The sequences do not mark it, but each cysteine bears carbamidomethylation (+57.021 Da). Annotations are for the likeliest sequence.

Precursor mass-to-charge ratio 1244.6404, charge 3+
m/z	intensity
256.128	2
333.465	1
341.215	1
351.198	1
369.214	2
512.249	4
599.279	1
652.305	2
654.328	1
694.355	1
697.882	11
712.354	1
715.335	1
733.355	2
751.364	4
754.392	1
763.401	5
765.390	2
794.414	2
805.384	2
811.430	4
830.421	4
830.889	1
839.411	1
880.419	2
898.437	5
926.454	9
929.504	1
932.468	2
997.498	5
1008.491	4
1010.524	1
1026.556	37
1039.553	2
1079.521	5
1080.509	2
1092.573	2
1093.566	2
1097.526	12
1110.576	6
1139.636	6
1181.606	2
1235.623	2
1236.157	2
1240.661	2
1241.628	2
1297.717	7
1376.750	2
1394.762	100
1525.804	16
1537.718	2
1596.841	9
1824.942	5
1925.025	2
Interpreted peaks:
830.421 → y7
929.504 → y8 +V
1026.556 → y9 +P
1139.636 → y10 +L
1297.717 → y12 +GT
1394.762 → y13 +P
697.882 → y13^2
1525.804 → y14 +M
763.401 → y14^2
1596.841 → y15 +A
1824.942 → y17 +DL
751.364 → b8
898.437 → b9 +F
1097.526 → b12 +GAA
1537.718 → b16
1376.750 → y13-H2O
754.392 → y14-H2O^2
1010.524 → y19-NH3^2
733.355 → b8-H2O
880.419 → b9-H2O
1008.491 → b11-H2O
1079.521 → b12-H2O
256.128 → internal PGT
369.214 → internal PGTL
512.249 → internal PNTQA
599.279 → internal PNTQAS
Possible identities: {"IFSGSSTAFGAAPNTQASLVDLAMPGTLPVLNEEAVR": "probable"}
Modifications: none | Formula: C164H263N43O54S | Theoretical neutral mass: 3730.8876 Da | Matched intensity: 80% | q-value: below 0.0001 | Protein match: Aspartyl/glutamyl-tRNA(Asn/Gln) amidotransferase subunit B (gatB, Q9HVT7) | Position in protein: 21-57

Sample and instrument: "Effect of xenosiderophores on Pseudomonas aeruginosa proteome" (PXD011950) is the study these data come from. Organism of origin: Pseudomonas aeruginosa PAO1. Digest: trypsin. Data acquired on Q Exactive.